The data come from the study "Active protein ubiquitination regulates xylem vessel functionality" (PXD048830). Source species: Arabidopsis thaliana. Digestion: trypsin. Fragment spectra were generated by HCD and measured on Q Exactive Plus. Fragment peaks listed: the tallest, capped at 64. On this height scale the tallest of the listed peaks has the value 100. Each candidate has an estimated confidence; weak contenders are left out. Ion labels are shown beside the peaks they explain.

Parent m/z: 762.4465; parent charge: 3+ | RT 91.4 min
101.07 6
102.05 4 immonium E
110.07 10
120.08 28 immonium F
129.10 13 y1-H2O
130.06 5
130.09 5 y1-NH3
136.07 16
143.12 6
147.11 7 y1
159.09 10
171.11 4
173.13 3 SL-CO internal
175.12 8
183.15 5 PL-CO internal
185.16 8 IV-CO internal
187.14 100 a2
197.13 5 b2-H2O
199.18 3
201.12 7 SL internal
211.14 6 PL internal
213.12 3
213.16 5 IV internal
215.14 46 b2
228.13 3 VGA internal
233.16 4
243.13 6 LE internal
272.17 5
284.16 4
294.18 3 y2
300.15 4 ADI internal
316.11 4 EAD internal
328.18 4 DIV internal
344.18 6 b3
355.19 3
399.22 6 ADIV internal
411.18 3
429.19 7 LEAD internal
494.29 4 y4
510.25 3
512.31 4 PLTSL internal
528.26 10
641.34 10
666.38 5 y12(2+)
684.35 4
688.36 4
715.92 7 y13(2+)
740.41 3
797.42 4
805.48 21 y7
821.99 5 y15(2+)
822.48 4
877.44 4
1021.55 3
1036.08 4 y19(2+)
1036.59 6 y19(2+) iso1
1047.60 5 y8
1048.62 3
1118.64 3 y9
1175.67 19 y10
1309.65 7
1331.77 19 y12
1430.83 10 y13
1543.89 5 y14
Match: TLEADIVIVGVGAK[+114.0429]PLTSLFK
Certainty: 90%
Modified residues: a diglycine remnant of ubiquitin on K14; Bond coverage: 13 of 20; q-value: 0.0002; Stretches of unproven order: T1-L2, A4-I6, G10-V11, P15-T17, S18-L19